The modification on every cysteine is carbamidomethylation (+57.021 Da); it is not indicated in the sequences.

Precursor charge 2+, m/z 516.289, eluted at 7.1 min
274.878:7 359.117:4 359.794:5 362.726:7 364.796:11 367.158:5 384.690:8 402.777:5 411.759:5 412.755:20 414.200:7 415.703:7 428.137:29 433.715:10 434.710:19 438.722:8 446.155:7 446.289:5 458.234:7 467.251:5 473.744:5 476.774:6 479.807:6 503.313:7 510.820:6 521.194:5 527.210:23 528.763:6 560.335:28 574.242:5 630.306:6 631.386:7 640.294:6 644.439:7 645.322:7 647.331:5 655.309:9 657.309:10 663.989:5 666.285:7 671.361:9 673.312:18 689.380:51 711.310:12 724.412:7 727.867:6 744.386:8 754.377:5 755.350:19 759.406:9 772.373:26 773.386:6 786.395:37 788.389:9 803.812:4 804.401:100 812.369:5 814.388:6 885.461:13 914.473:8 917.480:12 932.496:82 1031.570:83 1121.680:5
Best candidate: VKDEGGSVLK
Assignment confidence: very strong, 99%
Elemental formula: C44H78N12O16
Calculated mass: 1030.5659 Da
Matched intensity: 57%
Measured neutral mass: 1030.563 Da
Order not fixed by the main ion series: none
Ions assigned:
804.40 → y8
1031.57 → precursor
932.50 → y9
689.38 → y7
786.40 → y8-H2O
560.34 → y6
772.37 → b8
755.35 → b8-NH3
673.31 → b7
885.46 → b9
671.36 → y7-H2O
914.47 → y9-H2O
744.39 → a8
458.23 → y9-NH3 2+
503.31 → y5
446.29 → y4
359.12 → int DEGG

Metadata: enzyme=trypsin. MS used: timsTOF Pro.